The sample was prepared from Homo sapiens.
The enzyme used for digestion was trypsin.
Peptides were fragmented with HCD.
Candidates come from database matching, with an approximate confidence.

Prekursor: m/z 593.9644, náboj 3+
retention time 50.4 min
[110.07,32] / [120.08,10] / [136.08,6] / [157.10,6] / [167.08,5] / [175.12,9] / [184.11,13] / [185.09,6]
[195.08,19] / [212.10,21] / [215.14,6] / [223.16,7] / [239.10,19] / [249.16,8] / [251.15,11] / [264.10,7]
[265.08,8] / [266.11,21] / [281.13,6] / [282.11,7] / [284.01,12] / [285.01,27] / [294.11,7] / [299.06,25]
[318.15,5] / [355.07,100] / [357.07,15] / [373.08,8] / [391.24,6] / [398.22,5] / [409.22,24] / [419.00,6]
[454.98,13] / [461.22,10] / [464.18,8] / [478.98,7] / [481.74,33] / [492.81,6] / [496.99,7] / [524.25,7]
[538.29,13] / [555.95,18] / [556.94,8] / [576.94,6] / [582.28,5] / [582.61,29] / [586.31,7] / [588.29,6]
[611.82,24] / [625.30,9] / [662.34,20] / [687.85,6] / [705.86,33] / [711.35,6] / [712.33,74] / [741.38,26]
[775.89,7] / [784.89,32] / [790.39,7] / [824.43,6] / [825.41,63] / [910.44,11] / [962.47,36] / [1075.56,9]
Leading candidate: NPSASTFLHLSTN(deam)SFR 0.99
Modifications: deamidation on N13; Calculated monoisotopic mass: 1778.8588 Da; Precursor mass error: +7.1 ppm; Cleavages seen: 14 of 15; Protein's organism: Homo sapiens; Observed mass: 1778.871 Da
Peak assignments:
175.12: y1
409.22: y3
524.25: y4
625.30: y5
712.33: y6
825.41: y7
962.47: y8
481.74: y8 2+
1075.56: y9
538.29: y9 2+
611.82: y10 2+
662.34: y11 2+
705.86: y12 2+
741.38: y13 2+
784.89: y14 2+
555.95: y15 3+
212.10: b2
775.89: y14-H2O 2+
195.08: b2-NH3
281.13: b3-H2O
282.11: b3-NH3
184.11: a2
588.29: p-NH3 3+
157.10: internal PS-CO
167.08: internal PS-H2O
185.09: internal PS
223.16: internal LH-CO
251.15: internal LH
398.22: internal FLH
110.07: immonium H
120.08: immonium F